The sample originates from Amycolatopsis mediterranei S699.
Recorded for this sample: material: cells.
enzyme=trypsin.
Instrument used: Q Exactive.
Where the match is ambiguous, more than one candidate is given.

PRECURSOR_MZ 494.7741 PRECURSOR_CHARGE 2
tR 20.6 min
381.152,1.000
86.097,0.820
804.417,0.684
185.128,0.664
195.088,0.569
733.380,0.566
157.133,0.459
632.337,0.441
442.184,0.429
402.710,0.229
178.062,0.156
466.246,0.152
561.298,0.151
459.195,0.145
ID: LAATAEEKR (secure)
Modified residues: none | Elemental formula: C41H73N13O15 | Monoisotopic mass: 987.5349 Da | Precursor error: -1.3 ppm | Protein's organism: Amycolatopsis mediterranei | Neutral mass: 987.534 Da
Fragment assignments:
381.152,1.000 "unassigned"
86.097,0.820 "L/I immonium"
804.417,0.684 "y_7"
185.128,0.664 "b_2"
195.088,0.569 "unassigned"
733.380,0.566 "y_6"
157.133,0.459 "a_2"
632.337,0.441 "y_5"
442.184,0.429 "unassigned"
402.710,0.229 "y_7 2+"
178.062,0.156 "unassigned"
466.246,0.152 "unassigned"
561.298,0.151 "y_4"
459.195,0.145 "unassigned"